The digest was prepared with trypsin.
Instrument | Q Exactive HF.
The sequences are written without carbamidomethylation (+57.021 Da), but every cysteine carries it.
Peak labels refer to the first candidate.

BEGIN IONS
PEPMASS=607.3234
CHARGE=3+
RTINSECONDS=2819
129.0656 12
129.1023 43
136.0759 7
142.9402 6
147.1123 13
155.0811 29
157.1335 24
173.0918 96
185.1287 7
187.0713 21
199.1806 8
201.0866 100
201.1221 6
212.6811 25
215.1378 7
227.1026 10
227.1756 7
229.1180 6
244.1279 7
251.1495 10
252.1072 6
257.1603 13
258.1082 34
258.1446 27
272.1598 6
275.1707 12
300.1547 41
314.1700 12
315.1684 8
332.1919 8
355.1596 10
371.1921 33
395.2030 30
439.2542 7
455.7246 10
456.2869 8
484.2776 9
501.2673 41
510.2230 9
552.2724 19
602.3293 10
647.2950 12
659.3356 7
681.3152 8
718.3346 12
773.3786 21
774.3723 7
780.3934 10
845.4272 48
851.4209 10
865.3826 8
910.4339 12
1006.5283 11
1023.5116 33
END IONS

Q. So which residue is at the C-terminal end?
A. Lysine [K].

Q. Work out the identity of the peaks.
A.
| m/z | ion |
|---|---|
| 147.1123 | y1 +K |
| 275.1707 | y2 +Q |
| 501.2673 | y4 +PE |
| 659.3356 | y6 +GT |
| 773.3786 | y7 +N |
| 910.4339 | y8 +H |
| 455.7246 | y8^2 |
| 1023.5116 | y9 +L |
| 201.0866 | b2 +AE |
| 314.1700 | b3 +I |
| 129.1023 | y1-18 |
| 258.1446 | y2-17 |
| 173.0918 | a2 |
| 258.1082 | int AGE |
| 300.1547 | int GEL |
| 355.1596 | int PEQ |
| 371.1921 | int EIAG |

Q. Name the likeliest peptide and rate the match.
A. AEIAGELILHNGTPEQK - 0.99
Further peaks fit a co-eluting peptide: GKALDLAQTAAVEGYNAK, 3+, precursor 607.32. Ions: b3 257.1603, y3 332.1919, y5 552.2724, y6 681.3152, y8 851.4209